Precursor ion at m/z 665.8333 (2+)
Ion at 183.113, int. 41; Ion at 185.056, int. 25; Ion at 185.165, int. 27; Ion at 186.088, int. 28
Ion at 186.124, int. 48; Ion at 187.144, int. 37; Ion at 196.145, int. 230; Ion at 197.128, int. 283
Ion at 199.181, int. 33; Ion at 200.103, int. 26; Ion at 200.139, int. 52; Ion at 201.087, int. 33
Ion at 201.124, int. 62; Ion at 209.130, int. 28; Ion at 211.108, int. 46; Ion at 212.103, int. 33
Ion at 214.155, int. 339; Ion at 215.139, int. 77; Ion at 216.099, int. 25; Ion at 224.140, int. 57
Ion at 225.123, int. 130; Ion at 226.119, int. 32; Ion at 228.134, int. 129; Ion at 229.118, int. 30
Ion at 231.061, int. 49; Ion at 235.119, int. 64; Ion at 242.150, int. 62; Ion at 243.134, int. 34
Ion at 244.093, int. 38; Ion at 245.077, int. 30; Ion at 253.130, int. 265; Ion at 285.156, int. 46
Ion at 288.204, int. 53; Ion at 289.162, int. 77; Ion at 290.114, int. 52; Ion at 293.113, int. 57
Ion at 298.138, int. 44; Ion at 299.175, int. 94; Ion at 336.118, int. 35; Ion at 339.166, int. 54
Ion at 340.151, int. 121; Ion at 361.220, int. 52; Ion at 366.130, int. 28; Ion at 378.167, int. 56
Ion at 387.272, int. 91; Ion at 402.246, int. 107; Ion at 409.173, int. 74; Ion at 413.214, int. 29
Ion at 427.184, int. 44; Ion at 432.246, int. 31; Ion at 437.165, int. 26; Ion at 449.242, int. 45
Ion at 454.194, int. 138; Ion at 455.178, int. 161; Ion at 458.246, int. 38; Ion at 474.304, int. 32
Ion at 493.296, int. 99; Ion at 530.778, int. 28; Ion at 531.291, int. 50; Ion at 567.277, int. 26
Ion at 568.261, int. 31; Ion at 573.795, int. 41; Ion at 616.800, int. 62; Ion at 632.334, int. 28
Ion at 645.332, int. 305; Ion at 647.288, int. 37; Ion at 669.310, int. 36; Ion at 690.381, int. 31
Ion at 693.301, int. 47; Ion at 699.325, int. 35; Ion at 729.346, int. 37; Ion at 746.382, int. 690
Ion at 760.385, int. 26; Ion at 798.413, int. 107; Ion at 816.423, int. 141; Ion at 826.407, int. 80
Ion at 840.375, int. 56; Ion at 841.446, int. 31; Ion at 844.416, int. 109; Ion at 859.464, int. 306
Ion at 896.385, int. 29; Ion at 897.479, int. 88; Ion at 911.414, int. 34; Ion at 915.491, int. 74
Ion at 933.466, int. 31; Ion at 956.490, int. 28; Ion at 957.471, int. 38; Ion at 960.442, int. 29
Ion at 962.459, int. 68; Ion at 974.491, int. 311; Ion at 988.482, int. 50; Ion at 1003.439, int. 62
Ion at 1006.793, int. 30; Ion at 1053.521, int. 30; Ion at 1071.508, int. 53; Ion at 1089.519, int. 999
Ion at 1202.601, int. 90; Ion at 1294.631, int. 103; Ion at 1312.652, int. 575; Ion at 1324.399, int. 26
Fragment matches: y2 +NR at 289.162; y3 +L at 402.246; y4 +E at 531.291; y5 +N at 645.332; y6 +T at 746.382; y7 +L at 859.464; y8 +D at 974.491; y9 +D at 1089.519; y10 +I at 1202.601; b2 +QI at 242.150; y6-NH3 at 729.346; y7-H2O at 841.446; y8-NH3 at 957.471; y9-H2O at 1071.508; b2-H2O at 224.140; b2-NH3 at 225.123; b3-H2O at 339.166; b3-NH3 at 340.151; b4-H2O at 454.194; b4-NH3 at 455.178; b5-H2O at 567.277; b5-NH3 at 568.261; b6-NH3 at 669.310; b8-H2O at 911.414; a2 at 214.155; int LT-CO at 187.144; int LT-H2O at 197.128; int LN-CO at 200.139; int ID-CO at 201.124; int LT at 215.139; int TN at 216.099; int LN at 228.134; int ID at 229.118; int DD at 231.061; int EL at 243.134; int NE at 244.093
Potential peptides: {"QIDDLTNELNR": "secure, 99%"}
Modifications: none
Molecular formula: C54H91N17O22
Theoretical neutral mass: 1329.6525 Da
Precursor mass error: -0.3 ppm
Explained intensity: 56%
Bonds covered: 9 of 10
Order not shown by the fragments: N10-R11

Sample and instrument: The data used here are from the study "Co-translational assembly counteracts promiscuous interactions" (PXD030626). Species of origin: Saccharomyces cerevisiae. Proteolysis was carried out with trypsin. Instrument = Orbitrap Fusion Lumos. Multiply charged fragments may be listed at their singly charged m/z, since the data were charge-deconvoluted.